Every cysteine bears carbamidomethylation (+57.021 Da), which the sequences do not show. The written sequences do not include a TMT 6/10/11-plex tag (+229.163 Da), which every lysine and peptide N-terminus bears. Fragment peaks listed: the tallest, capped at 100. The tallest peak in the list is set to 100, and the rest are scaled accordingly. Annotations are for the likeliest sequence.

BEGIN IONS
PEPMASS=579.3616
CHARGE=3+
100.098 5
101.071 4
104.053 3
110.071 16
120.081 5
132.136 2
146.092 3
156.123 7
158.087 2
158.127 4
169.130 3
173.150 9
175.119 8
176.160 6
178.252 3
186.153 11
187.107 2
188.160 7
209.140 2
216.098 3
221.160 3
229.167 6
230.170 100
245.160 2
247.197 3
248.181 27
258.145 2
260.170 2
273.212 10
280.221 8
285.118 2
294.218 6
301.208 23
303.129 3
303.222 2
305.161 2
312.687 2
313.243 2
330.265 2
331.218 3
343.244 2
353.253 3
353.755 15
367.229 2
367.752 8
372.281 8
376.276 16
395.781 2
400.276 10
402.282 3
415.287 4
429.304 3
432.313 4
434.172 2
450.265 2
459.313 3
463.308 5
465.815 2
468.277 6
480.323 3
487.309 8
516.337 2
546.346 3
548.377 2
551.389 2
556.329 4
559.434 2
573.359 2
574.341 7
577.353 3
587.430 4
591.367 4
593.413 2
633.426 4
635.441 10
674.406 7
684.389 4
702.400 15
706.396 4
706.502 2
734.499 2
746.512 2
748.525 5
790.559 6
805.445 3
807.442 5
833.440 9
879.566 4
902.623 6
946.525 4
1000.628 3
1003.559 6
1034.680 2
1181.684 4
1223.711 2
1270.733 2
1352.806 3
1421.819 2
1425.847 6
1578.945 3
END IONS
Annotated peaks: 376.276 -> y_1 +K, 790.559 -> y_3 +GK, 395.781 -> y_3²⁺, 1034.680 -> y_5 +MI, 301.208 -> b_1 +A, 400.276 -> b_2 +V, 487.309 -> b_3 +S, 574.341 -> b_4 +S, 702.400 -> b_5 +Q, 833.440 -> b_6 +M, 946.525 -> b_7 +I, 556.329 -> b_4-H2O, 684.389 -> b_5-H2O, 273.212 -> a_1, 372.281 -> a_2, 459.313 -> a_3, 546.346 -> a_4, 674.406 -> a_5, 805.445 -> a_6, 573.359 -> prec-H2O³⁺, 285.118 -> internal-SSQ-H2O, 303.129 -> internal-SSQ, 434.172 -> internal-SSQM, 101.071 -> immonium Q, 104.053 -> immonium M, 230.170 -> tag ion
Likeliest peptide: AVSSQMIGKK
Confidence: 99%
Runners-up: none close
Mods: only the fixed ones
Calculated monoisotopic mass: 1735.0635 Da
Mass error: -0.3 ppm
Explained intensity: 44%
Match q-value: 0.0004
Protein: Succinate--CoA ligase [ADP-forming] subunit beta, mitochondrial (SUCLA2, Q9P2R7)
Position in protein: 130-139

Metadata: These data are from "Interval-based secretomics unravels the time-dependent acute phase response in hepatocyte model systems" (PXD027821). The sample derives from Homo sapiens. The sample: material: secretome (cell culture supernatant). Proteins were proteolysed with trypsin. The instrument was Q Exactive.